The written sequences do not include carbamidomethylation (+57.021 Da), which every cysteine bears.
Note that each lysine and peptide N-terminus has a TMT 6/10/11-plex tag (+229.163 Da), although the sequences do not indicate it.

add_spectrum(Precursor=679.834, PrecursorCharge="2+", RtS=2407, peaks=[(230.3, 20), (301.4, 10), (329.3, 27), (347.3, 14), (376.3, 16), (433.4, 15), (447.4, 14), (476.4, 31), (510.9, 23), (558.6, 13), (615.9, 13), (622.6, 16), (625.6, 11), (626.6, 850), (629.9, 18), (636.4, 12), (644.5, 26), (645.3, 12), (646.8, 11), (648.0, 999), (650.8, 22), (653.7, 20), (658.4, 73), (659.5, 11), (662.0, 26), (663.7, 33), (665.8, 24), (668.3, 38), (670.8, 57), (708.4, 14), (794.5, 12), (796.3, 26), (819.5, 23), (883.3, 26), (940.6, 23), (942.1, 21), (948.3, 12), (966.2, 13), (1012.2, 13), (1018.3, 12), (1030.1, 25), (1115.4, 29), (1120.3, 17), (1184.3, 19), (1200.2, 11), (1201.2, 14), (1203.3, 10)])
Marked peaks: {"329.3": "b1", "476.4": "b2", "670.8": "precursor-H2O^2"}
Match: VFPYM[Oxidation]EGDR
P(correct): 0.90
Lower-ranked matches: -
Modifications: oxidation on M5
Molecular formula: C58[13C]4H92N13[15N]O18S
Monoisotopic mass: 1357.6539 Da
Explained intensity: 4%
Cleavages seen: 2 of 8
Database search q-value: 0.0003
Protein match: Histone-lysine N-methyltransferase NSD2 (NSD2, O96028)
Taxon: Homo sapiens

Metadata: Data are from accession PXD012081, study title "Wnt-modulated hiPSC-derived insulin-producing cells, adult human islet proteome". Source organism: Homo sapiens. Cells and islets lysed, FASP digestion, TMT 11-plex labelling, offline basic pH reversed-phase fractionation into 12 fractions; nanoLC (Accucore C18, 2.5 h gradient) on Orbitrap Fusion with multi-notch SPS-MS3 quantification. Sample details: run type: fraction series; material: hiPSC-derived pancreatic endocrine cells and adult pancreatic islets (mixed in TMT pool); extract: basic pH reversed-phase peptide fraction. Enzymatic digestion was performed using trypsin. MS instrument: Orbitrap Fusion | fragmentation: CID. MS2 resolution: low (0.5 m/z tolerance).